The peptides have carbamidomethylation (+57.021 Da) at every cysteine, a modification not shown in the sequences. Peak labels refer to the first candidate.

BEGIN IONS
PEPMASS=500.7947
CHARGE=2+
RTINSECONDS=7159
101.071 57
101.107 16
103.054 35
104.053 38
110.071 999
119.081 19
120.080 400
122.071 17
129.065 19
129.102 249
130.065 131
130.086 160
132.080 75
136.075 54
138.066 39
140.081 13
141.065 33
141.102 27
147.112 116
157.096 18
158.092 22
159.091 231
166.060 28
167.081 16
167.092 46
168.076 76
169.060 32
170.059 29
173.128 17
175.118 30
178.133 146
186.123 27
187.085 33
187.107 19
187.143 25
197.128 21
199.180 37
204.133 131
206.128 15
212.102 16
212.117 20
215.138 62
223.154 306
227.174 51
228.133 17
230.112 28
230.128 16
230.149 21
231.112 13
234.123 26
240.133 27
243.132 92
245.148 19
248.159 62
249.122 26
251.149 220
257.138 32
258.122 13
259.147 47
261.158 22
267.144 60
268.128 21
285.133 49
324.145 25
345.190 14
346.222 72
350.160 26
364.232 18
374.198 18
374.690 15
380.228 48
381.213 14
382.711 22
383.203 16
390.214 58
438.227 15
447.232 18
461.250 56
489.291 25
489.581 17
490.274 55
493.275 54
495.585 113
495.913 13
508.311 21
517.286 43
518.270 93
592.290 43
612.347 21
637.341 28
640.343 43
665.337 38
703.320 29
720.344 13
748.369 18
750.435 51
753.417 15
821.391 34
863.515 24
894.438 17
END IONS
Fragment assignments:
y1 +K	147.11
y2 +T	248.16
y4 +FL	508.31
y6 +LE	750.44
y7 +I	863.52
b2 +HI	251.15
b3 +L	364.23
b4 +E	493.28
b5 +F	640.34
y1-H2O	129.10
y1-NH3	130.09
y2-H2O	230.15
b3-H2O	346.22
a2	223.15
a5	612.35
LT-CO internal	187.14
LT-H2O internal	197.13
IL-CO internal	199.18
LT internal	215.14
IL internal	227.17
LE internal	243.13
FL internal	261.16
immonium K	101.11
immonium H	110.07
immonium F	120.08
Candidates, best first: {"HILEFLTK": 0.99}
Calculated monoisotopic mass: 999.5753 Da
Error: -0.5 ppm
Intensity explained: 53%
Bonds covered: 7 of 7
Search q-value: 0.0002
Protein: protein-disulfide reductase (Bm1_31550, A0A0K0J682)
Measured neutral mass: 999.575 Da
Further peaks fit a co-eluting peptide: QGVLHFTQMAWGK, 3+, precursor 501.59. Ions: y2 204.13, y3 390.21, y4 461.25, y5 592.29, y6 720.34, y7 821.39

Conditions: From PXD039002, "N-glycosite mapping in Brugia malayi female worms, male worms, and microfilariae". The sample under study is from Brugia malayi. Sample conditions: material: microfilariae; time: microfilariae; treatment: PNGase F deglycosylation in 18O water; extract: total tryptic peptides (no enrichment). Proteins were subjected to digestion with trypsin. Run on Q Exactive, fragmented with HCD.